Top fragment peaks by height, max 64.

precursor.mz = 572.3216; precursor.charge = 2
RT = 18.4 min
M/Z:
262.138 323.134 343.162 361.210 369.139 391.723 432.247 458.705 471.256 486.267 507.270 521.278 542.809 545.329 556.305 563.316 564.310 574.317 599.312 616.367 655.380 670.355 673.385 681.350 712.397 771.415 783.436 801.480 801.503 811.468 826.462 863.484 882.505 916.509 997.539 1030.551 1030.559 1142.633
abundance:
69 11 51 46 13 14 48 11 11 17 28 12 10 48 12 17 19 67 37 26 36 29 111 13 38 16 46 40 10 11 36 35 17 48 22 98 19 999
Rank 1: LNDKGAIAVDK, probability 99%
Mods: none
Chemical formula: C49H86N14O17
Error: -0.8 ppm
Backbone bonds with an ion: 10 of 10
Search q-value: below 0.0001
From protein: Glutathione reductase (CCNA_02387, A0A0H3C9N8)
Residues: 286-296
Residues whose order the peaks leave open: none
Peak identities:
| m/z | ion |
|---|---|
| 673.385 | y_7 |
| 1030.551 | y_10 |
| 262.138 | y_2 |
| 343.162 | b_3 |
| 432.247 | y_4 |
| 545.329 | y_5 |
| 916.509 | y_9 |
| 361.210 | y_3 |
| 783.436 | b_8 |
| 801.480 | y_8 |
| 712.397 | b_7 |
| 599.312 | b_6 |
| 655.380 | y_7-H2O |
| 507.270 | y_10-NH3++ |
| 616.367 | y_6 |
| 997.539 | b_10 |
| 882.505 | b_9 |
| 563.316 | prec-H2O++ |
| 471.256 | b_4 |

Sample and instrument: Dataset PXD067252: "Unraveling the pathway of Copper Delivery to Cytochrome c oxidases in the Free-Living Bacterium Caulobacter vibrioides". The origin of the sample is Caulobacter vibrioides NA1000. The sample: strain: NA1000; material: whole cells. Protease used: trypsin. Measurements were performed with timsTOF Pro as the instrument.